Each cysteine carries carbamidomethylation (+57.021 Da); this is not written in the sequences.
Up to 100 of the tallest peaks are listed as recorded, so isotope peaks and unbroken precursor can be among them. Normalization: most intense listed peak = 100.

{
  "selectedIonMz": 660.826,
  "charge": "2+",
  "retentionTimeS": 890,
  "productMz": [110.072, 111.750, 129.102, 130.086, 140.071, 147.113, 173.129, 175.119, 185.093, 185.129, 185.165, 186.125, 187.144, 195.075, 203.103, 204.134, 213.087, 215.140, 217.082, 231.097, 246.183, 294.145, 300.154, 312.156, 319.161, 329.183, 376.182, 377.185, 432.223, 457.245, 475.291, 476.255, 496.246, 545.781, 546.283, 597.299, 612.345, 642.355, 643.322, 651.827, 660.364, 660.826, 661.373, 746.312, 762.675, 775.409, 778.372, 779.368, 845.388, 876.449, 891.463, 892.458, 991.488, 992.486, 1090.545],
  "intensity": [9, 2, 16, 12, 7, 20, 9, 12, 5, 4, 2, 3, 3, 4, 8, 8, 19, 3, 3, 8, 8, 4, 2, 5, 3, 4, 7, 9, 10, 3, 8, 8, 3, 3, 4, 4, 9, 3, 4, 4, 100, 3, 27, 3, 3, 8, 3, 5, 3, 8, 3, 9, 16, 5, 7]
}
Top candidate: ETVDTYHGTAVK
Probability correct: 0.99
Close rivals: none close
Formula: C57H89N15O21
Calculated mass: 1319.6357 Da
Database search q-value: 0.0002
Protein: prolyl oligopeptidase (MXAN_3129, Q1D7P1)
Residues: 45-56
Protein's organism: Myxococcus xanthus
Residues whose order the peaks leave open: E1-T2, G8-A10
Peak annotations: 110.072 is Imm-H, 129.102 is y(1)-H2O, 130.086 is y(1)-NH3, 147.113 is y(1), 203.103 is a(2), 213.087 is b(2)-H2O, 217.082 is internal DT, 231.097 is b(2), 246.183 is y(2), 312.156 is b(3)-H2O, 329.183 is internal GTAV, 475.291 is y(5), 496.246 is y(9)^2+, 545.781 is y(10)^2+, 546.283 is y(10)^2+ M+1, 612.345 is y(6), 651.827 is precursor-H2O^2+, 660.826 is precursor^2+, 775.409 is y(7), 876.449 is y(8), 991.488 is y(9), 992.486 is y(9) M+1, 1090.545 is y(10)

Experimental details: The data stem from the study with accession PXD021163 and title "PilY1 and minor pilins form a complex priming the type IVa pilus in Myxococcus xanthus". Sample organism: Myxococcus xanthus DK 1622. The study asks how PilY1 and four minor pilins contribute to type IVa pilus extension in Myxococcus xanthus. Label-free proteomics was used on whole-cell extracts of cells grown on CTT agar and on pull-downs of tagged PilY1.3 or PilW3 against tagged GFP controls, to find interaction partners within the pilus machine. Experimental condition: strain: DK1622 derivative. Proteins were subjected to digestion with trypsin. Note that the instrument was Q Exactive.